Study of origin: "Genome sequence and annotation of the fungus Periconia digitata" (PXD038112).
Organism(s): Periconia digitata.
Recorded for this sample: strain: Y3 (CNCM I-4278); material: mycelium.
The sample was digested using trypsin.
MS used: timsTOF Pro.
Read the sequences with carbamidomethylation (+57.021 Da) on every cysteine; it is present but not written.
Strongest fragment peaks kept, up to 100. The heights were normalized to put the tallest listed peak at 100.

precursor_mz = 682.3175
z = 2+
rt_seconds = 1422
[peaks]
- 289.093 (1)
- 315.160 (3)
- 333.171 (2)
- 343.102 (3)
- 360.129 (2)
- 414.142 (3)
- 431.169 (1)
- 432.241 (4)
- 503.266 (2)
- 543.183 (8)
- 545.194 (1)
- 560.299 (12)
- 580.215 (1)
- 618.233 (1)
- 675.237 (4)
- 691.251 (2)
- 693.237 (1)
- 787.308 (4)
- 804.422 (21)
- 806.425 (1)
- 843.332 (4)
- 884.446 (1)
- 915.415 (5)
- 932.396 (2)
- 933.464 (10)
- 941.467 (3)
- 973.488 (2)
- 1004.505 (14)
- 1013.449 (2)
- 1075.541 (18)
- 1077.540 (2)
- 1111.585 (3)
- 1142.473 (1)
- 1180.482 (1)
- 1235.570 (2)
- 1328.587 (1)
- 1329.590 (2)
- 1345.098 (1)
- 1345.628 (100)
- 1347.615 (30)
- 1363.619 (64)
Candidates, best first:
- QCAAEMIGAVEGK 99%
Chemical formula: C55H94N16O20S2
Explained intensity: 53%
Taxon: Periconia digitata
Order not shown by the fragments: G8-A9, E11-K13
Peak assignments: 333.17 = y3 +EGK, 432.24 = y4 +V, 560.30 = y6 +GA, 804.42 = y8 +MI, 933.46 = y9 +E, 1004.51 = y10 +A, 1075.54 = y11 +A, 1235.57 = y12 +C, 289.09 = b2 +QC, 360.13 = b3 +A, 431.17 = b4 +A, 691.25 = b6 +EM, 932.40 = b9 +IGA, 315.16 = y3-H2O, 343.10 = b3-NH3, 414.14 = b4-NH3, 543.18 = b5-NH3, 787.31 = b7-NH3, 843.33 = b8-H2O, 1013.45 = b10-H2O, 1142.47 = b11-H2O, 1363.62 = p